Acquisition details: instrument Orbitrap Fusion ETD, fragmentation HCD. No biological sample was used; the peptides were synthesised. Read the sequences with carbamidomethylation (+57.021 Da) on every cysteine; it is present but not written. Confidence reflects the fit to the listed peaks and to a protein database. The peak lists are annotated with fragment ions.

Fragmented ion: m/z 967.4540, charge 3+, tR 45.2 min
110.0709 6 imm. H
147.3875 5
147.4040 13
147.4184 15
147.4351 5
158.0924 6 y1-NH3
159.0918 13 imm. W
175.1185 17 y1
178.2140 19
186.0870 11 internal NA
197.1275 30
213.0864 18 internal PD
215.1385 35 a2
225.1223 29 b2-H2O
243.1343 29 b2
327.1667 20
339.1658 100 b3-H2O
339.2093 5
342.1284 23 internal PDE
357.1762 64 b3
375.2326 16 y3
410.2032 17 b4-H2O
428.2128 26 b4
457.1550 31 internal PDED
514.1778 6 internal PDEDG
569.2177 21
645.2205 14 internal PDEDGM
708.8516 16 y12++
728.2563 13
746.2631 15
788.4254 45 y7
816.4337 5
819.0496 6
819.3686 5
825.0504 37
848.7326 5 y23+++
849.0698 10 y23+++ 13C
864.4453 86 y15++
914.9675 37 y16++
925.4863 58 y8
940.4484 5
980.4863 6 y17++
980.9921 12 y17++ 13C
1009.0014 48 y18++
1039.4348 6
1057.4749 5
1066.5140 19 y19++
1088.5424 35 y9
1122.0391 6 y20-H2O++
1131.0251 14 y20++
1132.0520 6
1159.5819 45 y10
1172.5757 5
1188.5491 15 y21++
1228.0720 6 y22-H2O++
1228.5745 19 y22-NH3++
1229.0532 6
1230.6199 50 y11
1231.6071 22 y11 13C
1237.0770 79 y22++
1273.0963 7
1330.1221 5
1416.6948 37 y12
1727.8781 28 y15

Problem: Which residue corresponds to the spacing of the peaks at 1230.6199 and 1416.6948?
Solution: The difference is 186.0749, which corresponds to tryptophan (W), residue mass 186.0793.

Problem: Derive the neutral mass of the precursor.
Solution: 2899.340 Da, the result of (m/z minus 1.00728) times 3.

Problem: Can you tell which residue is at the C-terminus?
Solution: Arginine (R)

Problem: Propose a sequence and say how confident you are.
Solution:
1. ELNAPDEDGMTPTLWAAYHGNLESLR [99%]